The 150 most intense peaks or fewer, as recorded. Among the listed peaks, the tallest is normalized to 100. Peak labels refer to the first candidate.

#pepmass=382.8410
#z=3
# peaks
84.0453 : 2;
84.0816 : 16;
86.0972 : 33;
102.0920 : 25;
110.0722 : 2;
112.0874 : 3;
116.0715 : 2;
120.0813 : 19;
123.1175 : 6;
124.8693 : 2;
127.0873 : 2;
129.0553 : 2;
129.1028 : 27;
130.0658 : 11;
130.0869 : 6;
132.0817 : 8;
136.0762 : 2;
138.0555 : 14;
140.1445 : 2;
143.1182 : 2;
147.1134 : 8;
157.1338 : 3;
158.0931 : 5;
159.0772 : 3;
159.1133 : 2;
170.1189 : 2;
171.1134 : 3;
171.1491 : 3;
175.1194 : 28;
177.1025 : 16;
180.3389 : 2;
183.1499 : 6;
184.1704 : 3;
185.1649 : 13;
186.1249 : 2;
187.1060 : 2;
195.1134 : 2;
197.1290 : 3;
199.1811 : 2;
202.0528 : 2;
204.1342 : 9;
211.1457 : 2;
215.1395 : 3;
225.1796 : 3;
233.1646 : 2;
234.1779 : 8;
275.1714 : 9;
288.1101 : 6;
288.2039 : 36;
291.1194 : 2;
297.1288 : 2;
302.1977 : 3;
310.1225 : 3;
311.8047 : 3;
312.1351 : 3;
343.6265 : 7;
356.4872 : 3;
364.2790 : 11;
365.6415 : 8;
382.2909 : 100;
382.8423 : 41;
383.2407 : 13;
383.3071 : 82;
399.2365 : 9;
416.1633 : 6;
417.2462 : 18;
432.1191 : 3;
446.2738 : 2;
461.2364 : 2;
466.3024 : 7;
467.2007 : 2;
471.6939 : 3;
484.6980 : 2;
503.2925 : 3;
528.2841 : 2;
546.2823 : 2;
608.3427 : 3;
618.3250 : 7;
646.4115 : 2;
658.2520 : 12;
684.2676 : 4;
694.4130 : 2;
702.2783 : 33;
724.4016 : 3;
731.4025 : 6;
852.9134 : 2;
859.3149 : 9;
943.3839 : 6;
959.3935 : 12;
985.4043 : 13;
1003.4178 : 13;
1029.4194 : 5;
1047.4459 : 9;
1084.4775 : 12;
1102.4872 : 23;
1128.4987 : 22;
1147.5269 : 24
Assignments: y1 +R (175.1194), y2 +I (288.2039), y3 +E (417.2462), y7++ (467.2007), y7+++ (311.8047), y8 +N (1047.4459), b7 (859.3149), y1-NH3 (158.0931), y3-H2O (399.2365), a2 (186.1249), precursor+++ (382.8423), imm E-H2O (84.0453), imm L/I (86.0972), imm R-NH3 (112.0874), imm F (120.0813)
First choice: VNFTTEEIR, carrying a calcium ion in place of two protons (+37.947 Da) at an undetermined site
ID confidence: fairly confident, 90%
Protein match: Elongation factor 2 (BJF96_g2398, A0A2J8CTE7)
Location: 2-10
Neutral mass: 1145.501 Da

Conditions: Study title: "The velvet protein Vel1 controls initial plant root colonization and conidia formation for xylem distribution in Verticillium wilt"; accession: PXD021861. Derived from Verticillium dahliae JR2. Conditions of this sample: strain: JR2; material: mycelium; medium: potato dextrose medium; time: 72 h growth; extract: GFP-Trap affinity pull-down. The peptides result from digestion with trypsin. Data acquired on Q Exactive HF. Fragment peaks have been charge-reduced to 1+ wherever their charge could be determined.